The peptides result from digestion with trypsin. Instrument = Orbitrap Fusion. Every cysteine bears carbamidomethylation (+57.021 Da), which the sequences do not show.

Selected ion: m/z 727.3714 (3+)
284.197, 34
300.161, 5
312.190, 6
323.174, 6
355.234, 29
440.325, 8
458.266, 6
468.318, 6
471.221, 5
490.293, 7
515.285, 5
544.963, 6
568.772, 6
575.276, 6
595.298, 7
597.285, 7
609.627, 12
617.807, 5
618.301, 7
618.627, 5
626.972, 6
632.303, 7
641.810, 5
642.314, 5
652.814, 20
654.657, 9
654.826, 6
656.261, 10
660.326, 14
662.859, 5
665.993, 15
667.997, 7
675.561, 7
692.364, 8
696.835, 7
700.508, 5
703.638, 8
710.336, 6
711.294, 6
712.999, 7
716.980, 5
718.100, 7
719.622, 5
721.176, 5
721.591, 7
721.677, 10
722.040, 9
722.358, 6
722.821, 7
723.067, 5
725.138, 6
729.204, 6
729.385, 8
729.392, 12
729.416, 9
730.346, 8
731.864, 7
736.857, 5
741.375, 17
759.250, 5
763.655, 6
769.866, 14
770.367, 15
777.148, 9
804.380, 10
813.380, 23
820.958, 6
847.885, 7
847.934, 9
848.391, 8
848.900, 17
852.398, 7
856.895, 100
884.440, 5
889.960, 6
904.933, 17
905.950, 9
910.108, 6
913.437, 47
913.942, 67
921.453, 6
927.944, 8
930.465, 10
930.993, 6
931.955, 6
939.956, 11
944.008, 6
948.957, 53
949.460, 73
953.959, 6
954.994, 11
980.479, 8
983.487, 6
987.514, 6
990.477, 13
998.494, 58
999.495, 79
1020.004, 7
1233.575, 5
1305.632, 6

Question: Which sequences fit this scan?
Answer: AIVALSSSFAPFHSVENFEK (99%)

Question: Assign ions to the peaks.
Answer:
b3+: 284.197
b4+: 355.234
a5+: 440.325
b5+: 468.318
y9++: 568.772
y11++: 652.814
y18+++: 665.993
b8+: 729.416
y13++: 769.866
y13++ isotope: 770.367
y14-H2O++: 804.380
y14++: 813.380
y15-H2O++: 847.885
y15-NH3++: 848.391
y7+: 852.398
y15++: 856.895
y16-NH3++: 904.933
y16++: 913.437
y16++ isotope: 913.942
y17-H2O++: 939.956
y17++: 948.957
y17++ isotope: 949.460
y18++: 998.494
y10+: 1233.575